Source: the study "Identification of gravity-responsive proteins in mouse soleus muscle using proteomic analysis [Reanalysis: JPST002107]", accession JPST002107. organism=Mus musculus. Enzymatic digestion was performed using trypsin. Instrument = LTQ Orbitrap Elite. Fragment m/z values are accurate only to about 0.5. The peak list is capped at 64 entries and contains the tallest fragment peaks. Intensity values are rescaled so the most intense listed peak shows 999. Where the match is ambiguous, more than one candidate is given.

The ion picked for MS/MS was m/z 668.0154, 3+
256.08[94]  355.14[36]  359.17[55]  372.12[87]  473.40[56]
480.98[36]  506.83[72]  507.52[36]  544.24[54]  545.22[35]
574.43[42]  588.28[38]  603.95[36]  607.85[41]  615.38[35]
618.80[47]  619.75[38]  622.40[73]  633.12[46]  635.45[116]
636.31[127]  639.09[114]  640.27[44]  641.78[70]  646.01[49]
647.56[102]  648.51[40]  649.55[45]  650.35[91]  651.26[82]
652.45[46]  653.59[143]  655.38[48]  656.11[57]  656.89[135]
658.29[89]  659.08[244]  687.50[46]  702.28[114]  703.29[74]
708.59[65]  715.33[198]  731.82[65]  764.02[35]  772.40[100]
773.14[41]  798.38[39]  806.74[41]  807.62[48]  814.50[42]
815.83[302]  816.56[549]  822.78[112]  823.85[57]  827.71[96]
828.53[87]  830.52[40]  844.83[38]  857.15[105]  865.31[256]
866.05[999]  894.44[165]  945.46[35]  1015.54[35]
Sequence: [Carbamidomethyl]-SKVSDLTQAANKNNDALR
Confidence: low, 45%
Other possibilities: SK[Carbamidomethyl]VSDLTQAANKNNDALR, very low, 25%; another sequence or form, very low, 30%
Fragment ions for the first candidate: 359.17 = y3 | 588.28 = y5 | 702.28 = y6 | 830.52 = y7 | 1015.54 = y9 | 607.85 = y11^2 | 658.29 = y12^2 | 715.33 = y13^2 | 772.40 = y14^2 | 815.83 = y15^2 | 865.31 = y16^2 | 372.12 = b3 | 574.43 = b5 | 687.50 = b6 | 822.78 = b15^2 | 256.08 = b2-NH3